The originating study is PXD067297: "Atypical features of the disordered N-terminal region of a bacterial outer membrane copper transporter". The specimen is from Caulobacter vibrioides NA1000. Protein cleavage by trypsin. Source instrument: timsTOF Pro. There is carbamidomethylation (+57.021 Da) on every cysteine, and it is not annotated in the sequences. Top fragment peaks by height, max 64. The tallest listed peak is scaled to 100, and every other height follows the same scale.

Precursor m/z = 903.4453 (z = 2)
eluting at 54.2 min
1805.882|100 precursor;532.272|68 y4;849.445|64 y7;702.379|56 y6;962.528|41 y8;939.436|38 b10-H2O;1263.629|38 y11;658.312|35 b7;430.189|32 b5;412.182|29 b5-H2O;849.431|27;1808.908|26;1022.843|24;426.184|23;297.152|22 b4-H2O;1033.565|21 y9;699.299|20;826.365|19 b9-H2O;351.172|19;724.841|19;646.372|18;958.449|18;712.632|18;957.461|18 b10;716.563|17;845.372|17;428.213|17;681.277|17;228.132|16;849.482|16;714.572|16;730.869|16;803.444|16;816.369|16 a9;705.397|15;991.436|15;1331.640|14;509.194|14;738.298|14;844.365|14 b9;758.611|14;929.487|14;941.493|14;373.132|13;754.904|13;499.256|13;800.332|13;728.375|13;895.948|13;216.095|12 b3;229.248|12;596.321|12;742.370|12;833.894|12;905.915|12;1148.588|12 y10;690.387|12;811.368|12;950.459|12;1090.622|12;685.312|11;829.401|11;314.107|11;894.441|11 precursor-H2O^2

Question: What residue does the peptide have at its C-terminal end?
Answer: R, arginine.

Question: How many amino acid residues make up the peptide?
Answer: The peptide has 17 residues.

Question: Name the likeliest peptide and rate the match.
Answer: AGSVDLDDAIFGIDEIR, secure

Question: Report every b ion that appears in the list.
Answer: b3, b5, b7, b9 and b10.

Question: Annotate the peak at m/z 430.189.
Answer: Peak at m/z 430.189, assigned b5: the first 5 residues (AGSVD), charge 1+.

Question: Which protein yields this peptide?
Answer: Large ribosomal subunit protein uL4 (rplD, B8H4D5), residues 13 to 29.